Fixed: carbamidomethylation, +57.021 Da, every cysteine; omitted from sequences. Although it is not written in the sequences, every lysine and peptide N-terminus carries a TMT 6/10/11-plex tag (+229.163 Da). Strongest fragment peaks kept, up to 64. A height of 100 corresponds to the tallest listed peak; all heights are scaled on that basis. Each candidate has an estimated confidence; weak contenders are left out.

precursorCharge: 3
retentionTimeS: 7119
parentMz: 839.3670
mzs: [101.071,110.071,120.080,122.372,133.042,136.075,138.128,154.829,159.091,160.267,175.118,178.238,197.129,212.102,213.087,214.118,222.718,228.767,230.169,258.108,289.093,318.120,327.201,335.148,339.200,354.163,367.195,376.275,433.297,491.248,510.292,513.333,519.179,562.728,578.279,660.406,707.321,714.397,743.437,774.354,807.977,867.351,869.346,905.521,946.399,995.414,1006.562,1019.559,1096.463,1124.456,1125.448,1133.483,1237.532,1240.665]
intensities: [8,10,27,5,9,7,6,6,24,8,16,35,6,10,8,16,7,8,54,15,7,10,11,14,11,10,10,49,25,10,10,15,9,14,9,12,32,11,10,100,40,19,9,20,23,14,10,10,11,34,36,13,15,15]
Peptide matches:
1) TCSECQELFWGDPNVECR: 0.99
Molecular formula: C102[13C]4H159N28[15N]O36S3
Bonds covered: 11 of 17
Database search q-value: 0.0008
Measured neutral mass: 2515.079 Da
Residues the ladder does not order: T1-C2, F9-W10, G11-D12, P13-E16
Marked peaks:
y1+ 175.118
y2+ 335.148
y6+ 774.354
y8+ 946.399
b2+ 491.248
b3+ 578.279
b4+ 707.321
b5+ 867.351
b6+ 995.414
b7+ 1124.456
b8+ 1237.532
y2-NH3+ 318.120
a7+ 1096.463
Imm-Q 101.071
Imm-F 120.080
Imm-C(cam) 133.042
Imm-W 159.091
whole tag 230.169

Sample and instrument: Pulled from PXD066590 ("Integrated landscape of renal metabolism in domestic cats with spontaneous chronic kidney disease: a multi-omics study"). The sample was prepared from Felis catus. Sample details: material: kidney cortex. The proteins were cleaved with trypsin. Instrument | Orbitrap Fusion Lumos.